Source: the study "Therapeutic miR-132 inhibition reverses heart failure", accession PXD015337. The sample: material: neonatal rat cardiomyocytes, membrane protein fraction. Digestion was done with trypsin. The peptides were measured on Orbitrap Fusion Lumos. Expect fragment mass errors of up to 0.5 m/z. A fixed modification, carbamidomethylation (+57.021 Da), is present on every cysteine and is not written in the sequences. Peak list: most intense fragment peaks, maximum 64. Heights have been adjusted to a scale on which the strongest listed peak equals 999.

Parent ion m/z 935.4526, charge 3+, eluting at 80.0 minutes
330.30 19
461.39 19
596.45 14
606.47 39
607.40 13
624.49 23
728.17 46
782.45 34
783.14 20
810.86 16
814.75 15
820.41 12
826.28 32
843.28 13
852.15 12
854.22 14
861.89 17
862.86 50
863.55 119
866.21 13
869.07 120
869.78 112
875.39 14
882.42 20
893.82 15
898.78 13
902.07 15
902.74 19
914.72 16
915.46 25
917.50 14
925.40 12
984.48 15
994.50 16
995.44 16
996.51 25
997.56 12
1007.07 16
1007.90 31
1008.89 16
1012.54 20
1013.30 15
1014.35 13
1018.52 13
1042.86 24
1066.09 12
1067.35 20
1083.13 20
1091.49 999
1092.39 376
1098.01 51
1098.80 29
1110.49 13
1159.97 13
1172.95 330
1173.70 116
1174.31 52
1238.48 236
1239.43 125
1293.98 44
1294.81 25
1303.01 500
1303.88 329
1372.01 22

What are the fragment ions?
{"y17(2+)": 1042.86, "y18(2+)": 1091.49, "y19(2+)": 1172.95, "y20(2+)": 1238.48, "y21(2+)": 1303.01, "y21(3+)": 869.07, "b5": 624.49}

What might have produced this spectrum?
TVEMYPAYTEEELKRFEEELAAR (prob. 99%)